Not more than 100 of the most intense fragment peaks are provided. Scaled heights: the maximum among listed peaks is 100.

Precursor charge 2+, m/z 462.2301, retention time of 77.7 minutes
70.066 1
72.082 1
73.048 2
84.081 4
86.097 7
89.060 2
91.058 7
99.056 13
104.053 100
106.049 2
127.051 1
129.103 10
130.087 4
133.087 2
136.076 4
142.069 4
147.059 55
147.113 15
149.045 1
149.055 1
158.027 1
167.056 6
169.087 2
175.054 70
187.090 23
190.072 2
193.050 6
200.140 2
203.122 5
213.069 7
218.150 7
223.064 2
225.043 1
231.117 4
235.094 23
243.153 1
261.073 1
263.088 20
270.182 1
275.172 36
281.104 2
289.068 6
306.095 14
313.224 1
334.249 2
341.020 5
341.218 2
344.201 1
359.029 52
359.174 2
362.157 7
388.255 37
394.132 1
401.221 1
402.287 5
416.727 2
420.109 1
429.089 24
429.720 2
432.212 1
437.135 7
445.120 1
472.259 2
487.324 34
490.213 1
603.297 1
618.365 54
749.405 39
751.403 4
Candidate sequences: {"(carb)-MMMVLGAK": "99%"}
Elemental formula: C38H70N10O10S3 | Calculated monoisotopic mass: 922.4439 Da | Error: +1.9 ppm | Bond coverage: 7 of 7 | Neutral mass: 922.446 Da | Order not fixed by the main ion series: none
Peak identities: imm. V at 72.082 | imm. K-17 at 84.081 | imm. L/I at 86.097 | imm. M at 104.053 | y1-18 at 129.103 | y1-17 at 130.087 | a1 at 147.059 | y1 at 147.113 | b1 at 175.054 | y2-18 at 200.140 | int(MV-28) at 203.122 | y2 at 218.150 | int(MV) at 231.117 | int(MM-28) at 235.094 | int(MM) at 263.088 | int(VLG) at 270.182 | y3 at 275.172 | b2 at 306.095 | int(VLGA) at 341.218 | int(MVL) at 344.201 | int(MMV) at 362.157 | y4 at 388.255 | int(MVLG) at 401.221 | b3 at 437.135 | y5 at 487.324 | y6 at 618.365 | y7 at 749.405

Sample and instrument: The specimen is from Homo sapiens. Recorded for this sample: strain: U2OS; treatment: untreated; time: 0 h; extract: His10-SUMO-2 conjugate purification (denaturing). Peptides were generated by digestion with trypsin. Fragmentation type: HCD.